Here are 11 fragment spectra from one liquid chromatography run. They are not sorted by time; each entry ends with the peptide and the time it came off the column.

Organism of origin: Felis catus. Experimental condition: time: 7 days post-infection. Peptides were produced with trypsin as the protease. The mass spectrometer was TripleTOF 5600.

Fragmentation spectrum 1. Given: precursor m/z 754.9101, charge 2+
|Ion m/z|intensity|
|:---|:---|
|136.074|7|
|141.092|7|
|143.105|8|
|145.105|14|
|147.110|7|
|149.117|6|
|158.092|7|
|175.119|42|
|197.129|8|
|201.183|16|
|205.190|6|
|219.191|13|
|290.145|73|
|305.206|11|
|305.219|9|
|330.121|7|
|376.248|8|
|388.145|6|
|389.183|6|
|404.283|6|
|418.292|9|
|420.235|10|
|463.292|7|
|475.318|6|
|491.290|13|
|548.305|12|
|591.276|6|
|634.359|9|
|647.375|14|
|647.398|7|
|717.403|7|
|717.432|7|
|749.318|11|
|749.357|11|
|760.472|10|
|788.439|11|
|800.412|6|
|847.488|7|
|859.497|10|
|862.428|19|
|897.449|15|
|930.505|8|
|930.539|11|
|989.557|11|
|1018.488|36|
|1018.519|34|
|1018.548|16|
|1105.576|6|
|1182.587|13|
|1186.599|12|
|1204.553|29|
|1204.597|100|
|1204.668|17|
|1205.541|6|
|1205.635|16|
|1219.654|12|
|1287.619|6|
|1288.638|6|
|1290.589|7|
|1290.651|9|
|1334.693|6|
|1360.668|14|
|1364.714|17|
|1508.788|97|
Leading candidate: (itraq8)-WGVISASVDDR
Match probability: 99%
Fragment assignments:
  175.12 y1
  290.15 y2
  591.28 y5
  749.36 y7
  862.43 y8
  1018.52 y10
  491.29 b1
  548.31 b2
  647.38 b3
  760.47 b4
  847.49 b5
  1219.65 b9
  1334.69 b10
  158.09 y1-NH3
  388.15 y3-NH3
  463.29 a1
RT: 36.9 min

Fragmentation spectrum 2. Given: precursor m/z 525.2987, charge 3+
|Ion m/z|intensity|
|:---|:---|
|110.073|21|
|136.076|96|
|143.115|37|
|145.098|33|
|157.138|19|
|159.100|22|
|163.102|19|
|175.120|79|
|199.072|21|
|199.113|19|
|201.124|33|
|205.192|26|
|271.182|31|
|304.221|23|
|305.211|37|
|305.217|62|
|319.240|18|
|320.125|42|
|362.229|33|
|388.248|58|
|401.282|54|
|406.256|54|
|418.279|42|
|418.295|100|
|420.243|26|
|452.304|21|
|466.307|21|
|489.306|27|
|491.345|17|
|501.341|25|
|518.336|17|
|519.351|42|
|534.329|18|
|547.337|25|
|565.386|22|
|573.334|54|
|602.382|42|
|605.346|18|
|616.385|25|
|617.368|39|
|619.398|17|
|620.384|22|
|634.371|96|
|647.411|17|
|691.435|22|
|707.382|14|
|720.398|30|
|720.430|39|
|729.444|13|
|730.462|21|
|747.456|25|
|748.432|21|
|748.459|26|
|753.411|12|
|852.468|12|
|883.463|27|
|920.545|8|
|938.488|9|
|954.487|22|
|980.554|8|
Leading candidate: (itraq8)-TITAYFGDLIR
Match probability: 99%
Fragment assignments:
  175.12 y1
  401.28 y3
  573.33 y5
  720.40 y6
  883.46 y7
  954.49 y8
  406.26 b1
  519.35 b2
  620.38 b3
  691.44 b4
  271.18 y2-NH3
  501.34 b2-H2O
  602.38 b3-H2O
  491.35 a2
  136.08 Y immonium
  305.21 intact tag
RT: 48.1 min

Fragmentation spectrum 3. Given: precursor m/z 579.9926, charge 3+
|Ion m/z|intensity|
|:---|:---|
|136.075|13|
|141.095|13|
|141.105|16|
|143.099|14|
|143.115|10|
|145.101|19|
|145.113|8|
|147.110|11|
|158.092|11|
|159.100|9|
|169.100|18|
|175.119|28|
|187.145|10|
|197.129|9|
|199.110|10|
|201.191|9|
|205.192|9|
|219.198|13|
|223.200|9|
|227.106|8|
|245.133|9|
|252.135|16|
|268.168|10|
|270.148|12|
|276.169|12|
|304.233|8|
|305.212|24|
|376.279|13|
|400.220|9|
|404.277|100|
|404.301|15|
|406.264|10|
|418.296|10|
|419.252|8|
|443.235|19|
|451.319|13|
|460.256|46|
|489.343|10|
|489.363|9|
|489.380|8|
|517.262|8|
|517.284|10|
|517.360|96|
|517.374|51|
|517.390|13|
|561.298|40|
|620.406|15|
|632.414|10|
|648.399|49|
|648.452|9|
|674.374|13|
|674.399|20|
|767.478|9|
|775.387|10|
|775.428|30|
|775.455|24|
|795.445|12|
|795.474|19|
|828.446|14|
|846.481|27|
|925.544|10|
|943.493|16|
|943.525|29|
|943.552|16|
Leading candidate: (itraq8)-VLMFPATLTPSTR
Match probability: 99%
Fragment assignments:
  175.12 y1
  276.17 y2
  460.26 y4
  561.30 y5
  674.37 y6
  775.43 y7
  846.48 y8
  943.53 y9
  404.28 b1
  517.36 b2
  648.40 b3
  795.47 b4
  158.09 y1-NH3
  828.45 y8-H2O
  376.28 a1
  489.36 a2
  620.41 a3
  767.48 a4
  199.11 internal TP
  245.13 internal LM
  305.21 intact tag
RT: 42.0 min

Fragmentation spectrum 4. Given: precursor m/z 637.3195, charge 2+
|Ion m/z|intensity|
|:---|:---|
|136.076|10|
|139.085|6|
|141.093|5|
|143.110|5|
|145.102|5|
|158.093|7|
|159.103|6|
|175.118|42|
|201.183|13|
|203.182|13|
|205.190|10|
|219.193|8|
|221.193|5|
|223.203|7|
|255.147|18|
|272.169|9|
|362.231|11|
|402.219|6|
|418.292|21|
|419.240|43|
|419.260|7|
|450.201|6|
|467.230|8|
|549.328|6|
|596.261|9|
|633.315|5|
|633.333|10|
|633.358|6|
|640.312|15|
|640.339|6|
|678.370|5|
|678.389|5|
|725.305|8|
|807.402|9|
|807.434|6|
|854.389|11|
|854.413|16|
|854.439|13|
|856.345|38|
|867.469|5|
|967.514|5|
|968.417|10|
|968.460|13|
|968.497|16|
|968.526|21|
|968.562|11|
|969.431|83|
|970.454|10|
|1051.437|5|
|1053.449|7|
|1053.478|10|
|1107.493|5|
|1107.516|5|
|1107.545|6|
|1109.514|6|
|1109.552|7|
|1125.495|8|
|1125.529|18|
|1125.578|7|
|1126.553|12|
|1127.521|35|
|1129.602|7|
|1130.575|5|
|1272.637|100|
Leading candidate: (itraq8)-LMEEYER
Match probability: 98%
Fragment assignments:
  175.12 y1
  467.23 y3
  596.26 y4
  725.31 y5
  856.35 y6
  418.29 b1
  549.33 b2
  678.39 b3
  807.43 b4
  158.09 y1-NH3
  450.20 y3-NH3
  136.08 Y immonium
RT: 27.6 min

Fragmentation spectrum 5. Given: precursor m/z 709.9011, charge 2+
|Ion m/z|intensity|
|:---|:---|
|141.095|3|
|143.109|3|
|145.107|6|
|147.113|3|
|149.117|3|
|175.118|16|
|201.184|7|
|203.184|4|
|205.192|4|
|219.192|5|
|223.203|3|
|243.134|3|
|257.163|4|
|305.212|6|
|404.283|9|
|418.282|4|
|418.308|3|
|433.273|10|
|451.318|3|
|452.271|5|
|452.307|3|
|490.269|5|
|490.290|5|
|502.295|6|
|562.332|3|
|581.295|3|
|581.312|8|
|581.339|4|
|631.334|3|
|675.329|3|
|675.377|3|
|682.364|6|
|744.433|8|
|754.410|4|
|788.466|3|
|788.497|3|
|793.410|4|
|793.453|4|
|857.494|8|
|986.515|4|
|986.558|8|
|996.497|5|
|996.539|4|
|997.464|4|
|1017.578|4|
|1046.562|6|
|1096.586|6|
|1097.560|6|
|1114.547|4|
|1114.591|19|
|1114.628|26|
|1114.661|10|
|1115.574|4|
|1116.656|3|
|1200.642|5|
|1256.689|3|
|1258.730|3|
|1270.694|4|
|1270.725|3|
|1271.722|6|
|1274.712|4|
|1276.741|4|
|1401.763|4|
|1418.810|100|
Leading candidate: (itraq8)-QEILEEVVR
Match probability: 99%
Fragment assignments:
  175.12 y1
  502.30 y4
  631.33 y5
  744.43 y6
  857.49 y7
  986.56 y8
  433.27 b1
  788.50 b4
  1046.56 b6
  257.16 y2-NH3
  1418.81 prec
  305.21 intact tag
RT: 38.5 min

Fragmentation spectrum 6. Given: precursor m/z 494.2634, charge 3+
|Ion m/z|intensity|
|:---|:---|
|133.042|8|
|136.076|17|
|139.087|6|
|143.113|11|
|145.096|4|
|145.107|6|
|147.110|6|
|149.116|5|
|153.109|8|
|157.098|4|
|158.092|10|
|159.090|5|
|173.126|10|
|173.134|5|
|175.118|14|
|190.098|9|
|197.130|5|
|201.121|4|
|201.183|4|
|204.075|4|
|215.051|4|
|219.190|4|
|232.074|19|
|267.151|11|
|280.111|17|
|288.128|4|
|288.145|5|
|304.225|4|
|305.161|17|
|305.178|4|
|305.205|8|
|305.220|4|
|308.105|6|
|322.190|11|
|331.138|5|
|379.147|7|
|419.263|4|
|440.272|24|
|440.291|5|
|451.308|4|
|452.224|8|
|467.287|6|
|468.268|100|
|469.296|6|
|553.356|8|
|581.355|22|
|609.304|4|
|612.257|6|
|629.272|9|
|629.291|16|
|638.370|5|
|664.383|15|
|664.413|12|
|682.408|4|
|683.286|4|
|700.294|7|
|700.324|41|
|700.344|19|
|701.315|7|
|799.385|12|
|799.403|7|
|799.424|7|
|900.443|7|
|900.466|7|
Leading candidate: (itraq8)-YLTVAC(cam)FFR
Match probability: 99%
Fragment assignments:
  175.12 y1
  322.19 y2
  629.29 y4
  700.32 y5
  799.39 y6
  900.44 y7
  468.27 b1
  581.36 b2
  682.41 b3
  158.09 y1-NH3
  305.16 y2-NH3
  452.22 y3-NH3
  612.26 y4-NH3
  683.29 y5-NH3
  553.36 a2
  232.07 internal AC(cam)
  280.11 internal C(cam)F-CO
  308.11 internal C(cam)F
  133.04 C(cam) immonium
  136.08 Y immonium
RT: 48.0 min

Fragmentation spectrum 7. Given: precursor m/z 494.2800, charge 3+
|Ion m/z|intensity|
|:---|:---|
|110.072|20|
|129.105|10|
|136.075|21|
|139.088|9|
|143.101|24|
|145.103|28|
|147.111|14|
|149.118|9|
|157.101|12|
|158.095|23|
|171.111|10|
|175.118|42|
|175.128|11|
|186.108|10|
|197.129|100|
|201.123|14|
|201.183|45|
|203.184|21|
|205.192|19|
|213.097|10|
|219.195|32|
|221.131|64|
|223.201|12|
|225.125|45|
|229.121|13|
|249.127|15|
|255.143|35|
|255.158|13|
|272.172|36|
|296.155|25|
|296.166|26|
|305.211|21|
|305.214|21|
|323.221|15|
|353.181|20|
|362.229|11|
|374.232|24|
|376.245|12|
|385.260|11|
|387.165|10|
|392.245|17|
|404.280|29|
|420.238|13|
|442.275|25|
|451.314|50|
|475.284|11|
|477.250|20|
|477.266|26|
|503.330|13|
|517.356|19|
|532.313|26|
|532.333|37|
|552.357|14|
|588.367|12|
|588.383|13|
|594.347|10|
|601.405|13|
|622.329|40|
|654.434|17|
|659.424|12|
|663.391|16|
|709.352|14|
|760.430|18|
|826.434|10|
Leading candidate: (itraq8)-STEVEVFLPR
Match probability: 99%
Fragment assignments:
  175.12 y1
  272.17 y2
  385.26 y3
  532.33 y4
  760.43 y6
  392.25 b1
  622.33 b3
  158.10 y1-NH3
  255.14 y2-NH3
  475.28 b2-H2O
  594.35 a3
  305.21 intact tag
RT: 36.1 min

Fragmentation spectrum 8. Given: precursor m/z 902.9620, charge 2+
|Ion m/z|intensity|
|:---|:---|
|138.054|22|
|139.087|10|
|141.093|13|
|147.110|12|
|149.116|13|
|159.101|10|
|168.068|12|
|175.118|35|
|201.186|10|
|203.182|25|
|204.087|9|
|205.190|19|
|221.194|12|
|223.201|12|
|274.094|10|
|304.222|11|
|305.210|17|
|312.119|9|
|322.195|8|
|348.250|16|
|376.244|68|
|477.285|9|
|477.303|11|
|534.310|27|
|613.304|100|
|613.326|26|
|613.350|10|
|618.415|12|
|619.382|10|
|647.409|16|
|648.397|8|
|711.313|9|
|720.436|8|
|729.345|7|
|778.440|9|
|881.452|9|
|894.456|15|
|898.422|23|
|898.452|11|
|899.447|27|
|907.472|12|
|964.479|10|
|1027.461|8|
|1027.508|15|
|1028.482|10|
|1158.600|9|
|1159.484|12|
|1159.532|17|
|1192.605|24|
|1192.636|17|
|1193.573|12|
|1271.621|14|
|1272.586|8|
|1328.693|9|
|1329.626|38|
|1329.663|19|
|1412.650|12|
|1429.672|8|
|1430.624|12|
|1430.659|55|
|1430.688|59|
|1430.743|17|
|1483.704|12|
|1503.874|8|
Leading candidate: (itraq8)-ATGLMEGLDYQFR
Match probability: 99%
Fragment assignments:
  175.12 y1
  613.30 y4
  898.45 y7
  1271.62 y10
  1429.67 y12
  376.24 b1
  477.30 b2
  534.31 b3
  647.41 b4
  778.44 b5
  907.47 b6
  1192.61 b9
  711.31 y5-NH3
  1412.65 y12-NH3
  348.25 a1
  894.46 prec-NH3++
  305.21 intact tag
RT: 41.5 min

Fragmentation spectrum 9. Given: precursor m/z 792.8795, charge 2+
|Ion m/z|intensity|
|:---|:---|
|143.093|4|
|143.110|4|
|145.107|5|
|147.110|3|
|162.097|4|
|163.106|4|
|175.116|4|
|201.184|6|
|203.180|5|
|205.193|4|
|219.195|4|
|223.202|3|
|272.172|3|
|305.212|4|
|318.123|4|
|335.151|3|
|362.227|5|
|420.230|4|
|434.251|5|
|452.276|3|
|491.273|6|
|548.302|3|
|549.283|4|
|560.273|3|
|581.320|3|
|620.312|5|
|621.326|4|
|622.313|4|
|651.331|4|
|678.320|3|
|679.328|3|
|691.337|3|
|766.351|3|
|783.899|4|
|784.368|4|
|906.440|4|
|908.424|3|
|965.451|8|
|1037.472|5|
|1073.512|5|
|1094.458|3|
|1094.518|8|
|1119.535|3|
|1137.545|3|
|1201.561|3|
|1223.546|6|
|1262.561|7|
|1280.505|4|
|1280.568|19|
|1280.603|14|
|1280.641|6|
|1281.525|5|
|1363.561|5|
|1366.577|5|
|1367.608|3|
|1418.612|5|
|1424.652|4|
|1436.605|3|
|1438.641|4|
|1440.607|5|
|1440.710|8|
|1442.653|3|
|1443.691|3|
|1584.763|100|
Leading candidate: (itraq8)-GEGMSQAATIC(cam)R
Match probability: 99%
Fragment assignments:
  175.12 y1
  335.15 y2
  549.28 y4
  620.31 y5
  691.34 y6
  906.44 y8
  1037.47 y9
  1094.52 y10
  1223.55 y11
  362.23 b1
  491.27 b2
  548.30 b3
  679.33 b4
  766.35 b5
  965.45 b7
  1137.55 b9
  318.12 y2-NH3
  1119.54 b9-H2O
  783.90 prec-H2O++
  784.37 prec-NH3++
  1584.76 prec
  305.21 intact tag
RT: 19.7 min

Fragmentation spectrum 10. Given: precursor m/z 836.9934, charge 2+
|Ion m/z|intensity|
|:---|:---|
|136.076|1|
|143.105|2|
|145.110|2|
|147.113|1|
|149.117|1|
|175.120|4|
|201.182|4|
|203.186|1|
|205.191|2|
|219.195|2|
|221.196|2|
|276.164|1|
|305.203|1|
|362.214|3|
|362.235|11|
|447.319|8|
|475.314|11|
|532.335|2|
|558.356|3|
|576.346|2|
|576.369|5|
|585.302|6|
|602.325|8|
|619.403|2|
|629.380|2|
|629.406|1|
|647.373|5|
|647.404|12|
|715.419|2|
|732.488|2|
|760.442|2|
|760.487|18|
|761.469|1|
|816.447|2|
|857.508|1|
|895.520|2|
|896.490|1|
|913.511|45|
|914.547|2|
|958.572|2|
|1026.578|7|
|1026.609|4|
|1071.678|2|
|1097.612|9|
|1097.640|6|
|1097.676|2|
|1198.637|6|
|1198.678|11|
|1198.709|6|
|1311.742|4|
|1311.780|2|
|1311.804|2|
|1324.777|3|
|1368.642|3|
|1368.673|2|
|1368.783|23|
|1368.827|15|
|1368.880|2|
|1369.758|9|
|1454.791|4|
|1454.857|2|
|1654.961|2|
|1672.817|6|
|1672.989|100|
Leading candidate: (itraq8)-GLTALPTLPTQTR
Match probability: 99%
Fragment assignments:
  175.12 y1
  276.16 y2
  602.33 y5
  715.42 y6
  816.45 y7
  913.51 y8
  1026.61 y9
  1097.64 y10
  1198.68 y11
  1311.78 y12
  362.24 b1
  475.31 b2
  576.37 b3
  647.40 b4
  760.49 b5
  958.57 b7
  1071.68 b8
  585.30 y5-NH3
  896.49 y8-NH3
  647.37 y12-H2O++
  558.36 b3-H2O
  447.32 a2
  1672.99 prec
RT: 34.3 min

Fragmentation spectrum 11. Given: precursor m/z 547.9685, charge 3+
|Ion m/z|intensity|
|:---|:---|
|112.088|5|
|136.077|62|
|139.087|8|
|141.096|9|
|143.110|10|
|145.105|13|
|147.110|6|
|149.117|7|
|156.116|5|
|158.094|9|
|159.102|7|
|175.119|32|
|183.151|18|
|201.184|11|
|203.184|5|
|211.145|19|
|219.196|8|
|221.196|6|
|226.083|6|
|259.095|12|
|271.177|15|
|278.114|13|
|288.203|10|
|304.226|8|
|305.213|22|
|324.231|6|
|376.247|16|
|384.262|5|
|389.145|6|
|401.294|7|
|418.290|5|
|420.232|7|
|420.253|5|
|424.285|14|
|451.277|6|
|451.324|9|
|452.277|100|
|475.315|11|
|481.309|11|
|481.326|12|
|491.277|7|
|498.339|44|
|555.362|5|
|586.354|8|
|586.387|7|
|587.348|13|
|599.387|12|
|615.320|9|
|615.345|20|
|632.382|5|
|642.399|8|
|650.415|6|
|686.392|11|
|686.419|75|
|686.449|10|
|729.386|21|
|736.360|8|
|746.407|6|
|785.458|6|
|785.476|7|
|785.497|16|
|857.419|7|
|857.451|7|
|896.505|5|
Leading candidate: (itraq8)-FYNQVSTPLLR
Match probability: 99%
Fragment assignments:
  175.12 y1
  288.20 y2
  401.29 y3
  498.34 y4
  599.39 y5
  686.42 y6
  785.50 y7
  452.28 b1
  615.35 b2
  729.39 b3
  857.45 b4
  158.09 y1-NH3
  271.18 y2-NH3
  384.26 y3-NH3
  481.31 y4-NH3
  424.29 a1
  587.35 a2
  183.15 internal PL-CO
  211.15 internal PL
  278.11 internal YN
  324.23 internal PLL
  112.09 R-NH3 immonium
  136.08 Y immonium
  305.21 intact tag
RT: 36.8 min